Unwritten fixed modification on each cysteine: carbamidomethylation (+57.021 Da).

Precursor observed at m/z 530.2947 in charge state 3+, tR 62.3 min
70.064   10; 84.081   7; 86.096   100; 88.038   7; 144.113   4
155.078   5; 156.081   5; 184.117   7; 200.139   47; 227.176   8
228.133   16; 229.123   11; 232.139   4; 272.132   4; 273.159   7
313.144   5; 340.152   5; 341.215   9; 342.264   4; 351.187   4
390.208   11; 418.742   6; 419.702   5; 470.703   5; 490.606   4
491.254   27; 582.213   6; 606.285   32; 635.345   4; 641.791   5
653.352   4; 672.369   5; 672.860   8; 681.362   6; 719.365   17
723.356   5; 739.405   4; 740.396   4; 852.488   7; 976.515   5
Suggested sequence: NIITK[Carbamyl]GSIIDTSAGR
Match probability: 0.85
Mods: carbamylation on K5 | Monoisotopic mass: 1587.8580 Da | Mass error: +2.7 ppm | Intensity explained: 75% | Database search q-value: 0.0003 | From protein: Small ribosomal subunit protein eS8 (rps8A, I3R757) | Taxon: Haloferax mediterranei | Measured neutral mass: 1587.862 Da
Fragment assignments: 232.139 y2 | 390.208 y4 | 491.254 y5 | 606.285 y6 | 719.365 y7 | 976.515 y10 | 681.362 y13++ | 228.133 b2 | 341.215 b3 | 351.187 y7-H2O++ | 672.369 y13-H2O++ | 672.860 y13-NH3++ | 653.352 b6-NH3 | 739.405 b7-H2O | 740.396 b7-NH3 | 852.488 b8-H2O | 635.345 b12-NH3++ | 200.139 a2 | 227.176 int II | 86.096 Imm-L/I | 88.038 Imm-D

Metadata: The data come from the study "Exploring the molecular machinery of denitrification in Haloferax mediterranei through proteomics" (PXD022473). Sample source (organism): Haloferax mediterranei ATCC 33500. The sample: strain: R-4 (ATCC 33500); material: membrane fraction (detergent micelles); genotype: wild type; treatment: anaerobic with 50 mM nitrate (denitrifying); time: 6 days anaerobic incubation; medium: 20% salt water with 0.5% yeast extract; extract: Triton X-100 solubilised membrane proteins; method: reversed-phase peptide LC, positive ESI QTOF, Auto MS/MS. Protein cleavage by trypsin. Fragmented using CID.